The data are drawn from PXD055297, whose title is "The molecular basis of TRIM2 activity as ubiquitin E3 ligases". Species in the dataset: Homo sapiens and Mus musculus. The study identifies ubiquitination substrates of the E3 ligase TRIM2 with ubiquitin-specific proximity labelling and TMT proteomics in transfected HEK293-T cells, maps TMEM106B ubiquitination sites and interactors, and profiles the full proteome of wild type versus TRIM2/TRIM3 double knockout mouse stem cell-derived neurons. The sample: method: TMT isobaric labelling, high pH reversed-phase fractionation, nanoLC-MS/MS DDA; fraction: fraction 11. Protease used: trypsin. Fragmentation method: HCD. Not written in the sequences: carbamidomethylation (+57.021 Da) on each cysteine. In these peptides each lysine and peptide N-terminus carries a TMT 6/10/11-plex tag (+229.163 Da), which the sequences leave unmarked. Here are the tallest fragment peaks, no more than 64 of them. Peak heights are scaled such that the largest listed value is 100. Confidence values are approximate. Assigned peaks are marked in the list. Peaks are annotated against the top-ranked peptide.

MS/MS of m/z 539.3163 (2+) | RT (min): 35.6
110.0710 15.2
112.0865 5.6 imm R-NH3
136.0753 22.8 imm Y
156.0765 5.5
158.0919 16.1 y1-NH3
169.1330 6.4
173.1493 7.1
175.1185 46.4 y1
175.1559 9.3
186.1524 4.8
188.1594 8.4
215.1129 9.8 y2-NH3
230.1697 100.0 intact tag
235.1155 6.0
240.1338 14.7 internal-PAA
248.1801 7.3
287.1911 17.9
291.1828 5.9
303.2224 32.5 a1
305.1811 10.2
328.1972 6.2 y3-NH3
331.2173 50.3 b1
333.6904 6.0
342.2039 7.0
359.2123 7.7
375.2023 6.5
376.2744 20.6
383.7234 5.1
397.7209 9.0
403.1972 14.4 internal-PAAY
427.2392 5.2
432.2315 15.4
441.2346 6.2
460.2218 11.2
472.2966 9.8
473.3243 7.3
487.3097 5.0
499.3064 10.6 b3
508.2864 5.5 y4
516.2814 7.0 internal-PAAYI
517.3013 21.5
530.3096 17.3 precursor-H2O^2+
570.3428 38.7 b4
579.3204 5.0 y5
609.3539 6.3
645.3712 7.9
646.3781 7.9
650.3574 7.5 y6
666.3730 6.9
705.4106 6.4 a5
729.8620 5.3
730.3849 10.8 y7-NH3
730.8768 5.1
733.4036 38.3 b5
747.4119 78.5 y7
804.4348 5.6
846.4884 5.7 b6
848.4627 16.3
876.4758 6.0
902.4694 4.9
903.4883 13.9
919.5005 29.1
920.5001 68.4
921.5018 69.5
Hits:
1) TPAAYIGR [firm, 99%]
Modifications: only the fixed ones; Elemental formula: C46[13C]4H81N12[15N]O13; Calculated mass: 1076.6181 Da; Explained intensity: 52%; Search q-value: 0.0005; Protein match: Huntingtin-associated protein 1 (Hap1, O35668); Organism: Mus musculus; Precursor neutral mass: 1076.618 Da; Residues the ladder does not order: none